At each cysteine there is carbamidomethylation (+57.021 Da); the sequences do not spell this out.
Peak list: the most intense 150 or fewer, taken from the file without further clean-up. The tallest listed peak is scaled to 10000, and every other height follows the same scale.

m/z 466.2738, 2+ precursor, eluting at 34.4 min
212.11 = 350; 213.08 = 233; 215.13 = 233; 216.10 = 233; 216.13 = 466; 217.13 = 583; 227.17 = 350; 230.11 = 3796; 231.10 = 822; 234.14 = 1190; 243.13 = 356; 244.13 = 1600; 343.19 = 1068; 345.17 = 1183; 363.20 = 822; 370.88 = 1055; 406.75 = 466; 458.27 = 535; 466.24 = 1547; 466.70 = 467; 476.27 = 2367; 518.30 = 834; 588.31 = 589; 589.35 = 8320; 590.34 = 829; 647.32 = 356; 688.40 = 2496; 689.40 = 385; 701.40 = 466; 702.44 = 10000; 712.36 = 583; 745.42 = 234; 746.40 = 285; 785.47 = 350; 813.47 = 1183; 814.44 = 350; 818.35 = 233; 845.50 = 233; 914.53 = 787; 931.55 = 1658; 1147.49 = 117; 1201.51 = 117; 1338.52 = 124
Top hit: TQIILESK
Estimated confidence: 90%
Mods: none; Theoretical neutral mass: 930.5386 Da; Explained intensity: 62%; Bonds covered: 4 of 7; Measured neutral mass: 930.533 Da; Order taken from the database: T1-Q2, L5-E6, S7-K8
Identified fragments: 702.44 = y6, 589.35 = y5, 230.11 = b2, 476.27 = y4, 234.14 = y2, 345.17 = y3-H2O, 813.47 = y7-NH3, 343.19 = b3, 458.27 = y4-H2O, 216.13 = y2-H2O, 406.75 = y7-H2O++, 227.17 = int II, 213.08 = b2-NH3

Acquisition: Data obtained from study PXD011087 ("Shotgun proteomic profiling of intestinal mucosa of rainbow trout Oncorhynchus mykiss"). Species of origin: Oncorhynchus mykiss. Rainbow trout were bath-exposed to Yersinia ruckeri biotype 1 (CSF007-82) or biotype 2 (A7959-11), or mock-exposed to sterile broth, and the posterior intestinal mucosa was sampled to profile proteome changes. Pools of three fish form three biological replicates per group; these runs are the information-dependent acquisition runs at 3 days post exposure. Digestion enzyme: trypsin. Analysis was carried out on TripleTOF 5600.